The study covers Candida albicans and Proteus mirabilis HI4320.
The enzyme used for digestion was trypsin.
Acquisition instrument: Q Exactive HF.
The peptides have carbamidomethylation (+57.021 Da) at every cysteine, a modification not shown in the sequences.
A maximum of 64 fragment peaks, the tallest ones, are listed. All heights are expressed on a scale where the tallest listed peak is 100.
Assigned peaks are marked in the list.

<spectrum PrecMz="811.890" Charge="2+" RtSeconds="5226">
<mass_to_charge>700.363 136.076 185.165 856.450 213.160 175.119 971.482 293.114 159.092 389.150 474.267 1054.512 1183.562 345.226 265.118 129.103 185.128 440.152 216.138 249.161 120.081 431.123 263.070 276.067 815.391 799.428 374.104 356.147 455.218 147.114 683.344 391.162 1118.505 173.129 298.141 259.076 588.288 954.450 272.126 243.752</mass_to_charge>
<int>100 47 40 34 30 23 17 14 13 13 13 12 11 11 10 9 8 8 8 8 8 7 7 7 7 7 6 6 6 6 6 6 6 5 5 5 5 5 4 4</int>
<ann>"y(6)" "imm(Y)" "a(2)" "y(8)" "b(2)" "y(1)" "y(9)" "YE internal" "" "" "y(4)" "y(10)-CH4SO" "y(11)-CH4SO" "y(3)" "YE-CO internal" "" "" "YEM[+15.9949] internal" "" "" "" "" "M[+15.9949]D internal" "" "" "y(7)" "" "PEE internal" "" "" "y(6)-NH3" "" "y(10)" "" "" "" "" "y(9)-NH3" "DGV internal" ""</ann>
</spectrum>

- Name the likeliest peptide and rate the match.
  VLYEM[+15.9949]DGVPEEVAR (confidence 99%)

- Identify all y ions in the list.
  y1, y3, y4, y6, y7, y8, y9 and y10.

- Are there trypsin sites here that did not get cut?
  Count: 0.